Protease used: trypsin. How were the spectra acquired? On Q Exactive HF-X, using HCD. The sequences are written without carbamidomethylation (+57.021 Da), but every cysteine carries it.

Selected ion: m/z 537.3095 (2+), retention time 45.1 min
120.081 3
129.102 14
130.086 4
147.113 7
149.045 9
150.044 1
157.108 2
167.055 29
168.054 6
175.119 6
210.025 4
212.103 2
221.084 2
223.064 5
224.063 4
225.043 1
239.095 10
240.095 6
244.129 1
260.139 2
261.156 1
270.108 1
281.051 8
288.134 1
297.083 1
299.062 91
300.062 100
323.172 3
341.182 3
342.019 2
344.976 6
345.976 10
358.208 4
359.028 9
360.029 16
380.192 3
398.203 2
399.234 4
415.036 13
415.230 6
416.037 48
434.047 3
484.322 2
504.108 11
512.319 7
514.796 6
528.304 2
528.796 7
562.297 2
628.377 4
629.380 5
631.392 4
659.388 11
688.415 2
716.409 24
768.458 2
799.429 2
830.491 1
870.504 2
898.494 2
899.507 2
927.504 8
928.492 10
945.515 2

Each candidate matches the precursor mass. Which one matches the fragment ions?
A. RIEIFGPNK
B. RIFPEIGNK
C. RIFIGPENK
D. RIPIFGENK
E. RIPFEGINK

The answer is A, RIEIFGPNK. Matching the b and y ions to the spectrum gives 10 for A, 3 for B, 4 for C, 3 for D and 3 for E.

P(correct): 99%
Peaks accounted for:
- 716.409: b6
- 129.102: y1-H2O
- 659.388: b5
- 927.504: b8
- 512.319: b4
- 147.113: y1
- 528.796: prec-NH3^2
- 415.230: y4
- 631.392: a5
- 130.086: y1-NH3
- 399.234: b3
- 358.208: y3
- 341.182: y3-NH3
- 120.081: imm F
- 899.507: a8
- 562.297: y5
- 688.415: a6
- 398.203: y4-NH3
- 528.304: prec-H2O^2
- 484.322: a4
- 261.156: y2
- 244.129: y2-NH3